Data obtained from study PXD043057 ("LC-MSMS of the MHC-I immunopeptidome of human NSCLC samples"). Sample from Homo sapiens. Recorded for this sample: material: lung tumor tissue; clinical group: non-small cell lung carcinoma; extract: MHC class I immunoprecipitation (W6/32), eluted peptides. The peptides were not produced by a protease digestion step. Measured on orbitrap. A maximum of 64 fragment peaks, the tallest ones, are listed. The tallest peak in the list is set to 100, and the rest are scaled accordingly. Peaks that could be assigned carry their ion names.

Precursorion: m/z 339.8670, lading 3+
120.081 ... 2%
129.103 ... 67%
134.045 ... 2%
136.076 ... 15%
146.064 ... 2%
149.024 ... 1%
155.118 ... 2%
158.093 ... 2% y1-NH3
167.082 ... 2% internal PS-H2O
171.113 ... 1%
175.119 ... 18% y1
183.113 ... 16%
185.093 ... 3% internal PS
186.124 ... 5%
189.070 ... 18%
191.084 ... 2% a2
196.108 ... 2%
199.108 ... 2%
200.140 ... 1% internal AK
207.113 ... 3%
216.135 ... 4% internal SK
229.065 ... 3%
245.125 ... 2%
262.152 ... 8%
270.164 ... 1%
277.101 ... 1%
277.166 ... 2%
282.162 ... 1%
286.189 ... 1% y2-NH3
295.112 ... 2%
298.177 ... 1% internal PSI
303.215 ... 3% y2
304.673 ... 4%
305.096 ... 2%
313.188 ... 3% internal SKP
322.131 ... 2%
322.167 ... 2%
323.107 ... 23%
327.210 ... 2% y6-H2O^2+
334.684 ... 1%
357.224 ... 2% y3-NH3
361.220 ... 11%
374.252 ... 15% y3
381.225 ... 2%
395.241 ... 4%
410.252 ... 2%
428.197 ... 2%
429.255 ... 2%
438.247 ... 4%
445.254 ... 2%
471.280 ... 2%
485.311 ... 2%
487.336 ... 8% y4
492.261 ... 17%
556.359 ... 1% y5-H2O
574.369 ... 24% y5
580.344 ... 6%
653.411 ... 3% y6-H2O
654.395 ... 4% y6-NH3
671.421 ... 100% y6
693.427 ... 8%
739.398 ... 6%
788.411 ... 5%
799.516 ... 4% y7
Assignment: MSKPSIAKR
Match confidence: almost certain
Mods: none | Molecular formula: C43H80N14O12S | Theoretical neutral mass: 1016.5801 Da | Mass error: -0.9 ppm | Share of listed intensity explained: 43% | Residues the ladder does not order: M1-S2